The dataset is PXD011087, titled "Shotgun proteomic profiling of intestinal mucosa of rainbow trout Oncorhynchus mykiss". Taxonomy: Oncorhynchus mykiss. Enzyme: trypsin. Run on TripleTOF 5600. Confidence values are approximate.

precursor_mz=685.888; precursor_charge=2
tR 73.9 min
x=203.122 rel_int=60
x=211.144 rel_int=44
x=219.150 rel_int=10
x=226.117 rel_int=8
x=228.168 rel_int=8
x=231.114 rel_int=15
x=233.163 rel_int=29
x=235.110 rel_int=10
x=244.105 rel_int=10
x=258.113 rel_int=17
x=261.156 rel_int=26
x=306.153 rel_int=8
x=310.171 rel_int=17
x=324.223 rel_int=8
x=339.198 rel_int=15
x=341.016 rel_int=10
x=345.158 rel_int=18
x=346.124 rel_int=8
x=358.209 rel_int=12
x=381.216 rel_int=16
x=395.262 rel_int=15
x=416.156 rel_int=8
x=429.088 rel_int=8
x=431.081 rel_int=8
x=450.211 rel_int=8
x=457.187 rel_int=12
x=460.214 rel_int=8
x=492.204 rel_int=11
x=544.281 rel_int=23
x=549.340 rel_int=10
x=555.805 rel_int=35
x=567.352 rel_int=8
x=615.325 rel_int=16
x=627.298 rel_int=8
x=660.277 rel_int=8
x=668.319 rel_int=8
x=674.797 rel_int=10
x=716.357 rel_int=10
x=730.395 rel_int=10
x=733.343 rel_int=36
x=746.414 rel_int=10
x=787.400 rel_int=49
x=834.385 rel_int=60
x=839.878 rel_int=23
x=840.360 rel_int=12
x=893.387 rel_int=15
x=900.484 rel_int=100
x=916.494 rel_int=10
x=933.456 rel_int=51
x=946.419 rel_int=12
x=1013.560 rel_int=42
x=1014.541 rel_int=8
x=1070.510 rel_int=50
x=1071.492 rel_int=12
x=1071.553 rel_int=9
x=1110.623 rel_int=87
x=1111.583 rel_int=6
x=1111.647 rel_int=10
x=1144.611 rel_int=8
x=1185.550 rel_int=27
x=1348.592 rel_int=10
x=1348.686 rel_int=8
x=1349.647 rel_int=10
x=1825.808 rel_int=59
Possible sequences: {"LFPLLATAYAYK": "99%"}
Modified residues: none; Elemental formula: C69H103N13O16; Intensity explained: 37%; Bonds covered: 9 of 11
Interpreted peaks: 310.171 y2 +YK, 381.216 y3 +A, 544.281 y4 +Y, 615.325 y5 +A, 716.357 y6 +T, 787.400 y7 +A, 900.484 y8 +L, 1013.560 y9 +L, 1110.623 y10 +P, 555.805 y10 2+, 261.156 b2 +LF, 358.209 b3 +P, 233.163 a2, 395.262 int PLLA, 567.352 int PLLATA